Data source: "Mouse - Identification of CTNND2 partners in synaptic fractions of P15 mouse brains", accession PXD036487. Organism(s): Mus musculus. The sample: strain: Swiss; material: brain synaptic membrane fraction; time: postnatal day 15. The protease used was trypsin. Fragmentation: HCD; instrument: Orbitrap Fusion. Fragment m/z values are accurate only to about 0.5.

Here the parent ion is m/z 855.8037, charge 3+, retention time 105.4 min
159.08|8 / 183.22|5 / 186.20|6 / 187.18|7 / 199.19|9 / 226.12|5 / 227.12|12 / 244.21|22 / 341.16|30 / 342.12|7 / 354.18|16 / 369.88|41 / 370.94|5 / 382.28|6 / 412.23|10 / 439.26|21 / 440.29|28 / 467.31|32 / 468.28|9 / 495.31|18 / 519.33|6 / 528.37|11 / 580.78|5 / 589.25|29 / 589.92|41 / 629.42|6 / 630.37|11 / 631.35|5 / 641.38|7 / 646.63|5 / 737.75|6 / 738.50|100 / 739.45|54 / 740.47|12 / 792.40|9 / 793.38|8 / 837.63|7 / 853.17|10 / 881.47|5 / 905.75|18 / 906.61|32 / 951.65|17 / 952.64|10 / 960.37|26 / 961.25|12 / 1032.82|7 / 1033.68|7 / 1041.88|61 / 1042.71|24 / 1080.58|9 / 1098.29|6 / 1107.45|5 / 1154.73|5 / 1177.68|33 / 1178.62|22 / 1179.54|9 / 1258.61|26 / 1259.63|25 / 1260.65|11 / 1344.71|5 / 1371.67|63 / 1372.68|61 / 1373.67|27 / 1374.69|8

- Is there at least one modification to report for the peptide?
  No reportable modification.

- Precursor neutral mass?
  2564.389 Da, from (m/z − 1.00728) × 3.

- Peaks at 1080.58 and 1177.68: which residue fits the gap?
  The difference is 97.10, which corresponds to proline (P), residue mass 97.05.

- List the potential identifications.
  QELIYTIREELPENVPIGNIPK [0.99]

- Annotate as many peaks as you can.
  [(186.20, "b3++"), (226.12, "y2-H2O"), (227.12, "y2-NH3"), (244.21, "y2"), (354.18, "b3-NH3"), (369.88, "y7++"), (467.31, "b4-NH3"), (468.28, "b4-NH3 iso1"), (528.37, "y5"), (589.25, "y11++"), (629.42, "b5-H2O"), (630.37, "b5-NH3"), (631.35, "b5-NH3 iso1"), (641.38, "y6"), (738.50, "y7"), (739.45, "y7 iso1"), (837.63, "y8"), (853.17, "y15++"), (905.75, "b15-H2O++"), (951.65, "y9"), (952.64, "y9 iso1"), (960.37, "y17++"), (1032.82, "y18-H2O++"), (1041.88, "y18++"), (1080.58, "y10"), (1098.29, "y19++"), (1154.73, "y20++"), (1177.68, "y11"), (1178.62, "y11 iso1"), (1258.61, "b10-NH3"), (1259.63, "b10-NH3 iso1")]